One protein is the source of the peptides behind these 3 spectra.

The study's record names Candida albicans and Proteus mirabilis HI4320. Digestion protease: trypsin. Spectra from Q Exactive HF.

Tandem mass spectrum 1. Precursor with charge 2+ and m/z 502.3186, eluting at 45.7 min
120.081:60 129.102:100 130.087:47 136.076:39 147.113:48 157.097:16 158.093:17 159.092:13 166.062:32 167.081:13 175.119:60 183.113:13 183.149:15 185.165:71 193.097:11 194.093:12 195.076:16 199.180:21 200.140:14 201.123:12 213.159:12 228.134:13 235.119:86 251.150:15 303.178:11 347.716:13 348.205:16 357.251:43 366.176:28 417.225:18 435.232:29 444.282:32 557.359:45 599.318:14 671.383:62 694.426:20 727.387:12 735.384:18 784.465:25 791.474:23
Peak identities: y1 +K 147.113, y3 +PL 357.251, y4 +S 444.282, y5 +L 557.359, y6 +H 694.426, y6^2+ 347.716, y7 +P 791.474, b2 +VL 213.159, y1-H2O 129.102, y1-NH3 130.087, a2 185.165, internal-LPH 348.205, internal-PHLS 435.232
Plausible peptides:
1. VLPHLSPLK (prob. 0.99)

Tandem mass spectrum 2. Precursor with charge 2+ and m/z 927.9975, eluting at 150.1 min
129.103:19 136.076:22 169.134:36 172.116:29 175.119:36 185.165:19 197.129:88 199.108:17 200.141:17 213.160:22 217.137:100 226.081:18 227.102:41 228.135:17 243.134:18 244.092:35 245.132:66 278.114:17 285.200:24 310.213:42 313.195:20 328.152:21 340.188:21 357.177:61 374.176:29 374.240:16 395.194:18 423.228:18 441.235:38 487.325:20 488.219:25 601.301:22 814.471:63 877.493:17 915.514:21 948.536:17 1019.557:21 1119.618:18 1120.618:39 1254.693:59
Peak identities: y3 +NLK 374.240, y4 +L 487.325, y7 +PTE 814.471, y8 +T 915.514, y11 +PEI 1254.693, b2 +ML 245.132, b3 +E 374.176, b4 +N 488.219, b5 +L 601.301, y1-H2O 129.103, a2 217.137, internal-PTE 328.152, internal-LPE 340.188, internal-LEN 357.177, internal-PEIT 441.235
Plausible peptides:
1. MLENLPEITPTELNLK (prob. 0.99)

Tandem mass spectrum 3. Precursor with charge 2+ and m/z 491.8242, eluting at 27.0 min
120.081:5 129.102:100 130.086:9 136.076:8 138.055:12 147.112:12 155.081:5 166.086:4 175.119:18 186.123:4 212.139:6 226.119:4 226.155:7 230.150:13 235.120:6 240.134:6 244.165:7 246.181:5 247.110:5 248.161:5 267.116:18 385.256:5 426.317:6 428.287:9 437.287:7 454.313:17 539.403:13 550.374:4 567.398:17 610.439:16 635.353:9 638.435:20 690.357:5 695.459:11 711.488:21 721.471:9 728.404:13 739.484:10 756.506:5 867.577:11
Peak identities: y2 +KP 244.165, b4 454.313, b5 +I 567.398, b6 +A 638.435, b7 +T 739.484, b8 +K 867.577, y2-H2O 226.155, b4-NH3 437.287, b5-NH3 550.374, b7-H2O 721.471, a4 426.317, a5 539.403, a6 610.439, a7 711.488
Plausible peptides:
1. RAILIATKP (prob. 0.99)

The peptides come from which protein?
tRNA U34 carboxymethyltransferase (cmoB, B4ETP0, Proteus mirabilis).

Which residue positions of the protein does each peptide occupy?
MLENLPEITPTELNLK (46-61), VLPHLSPLK (115-123), RAILIATKP (316-324).

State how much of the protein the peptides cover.
Sequence coverage: 34/324 residues, 10%.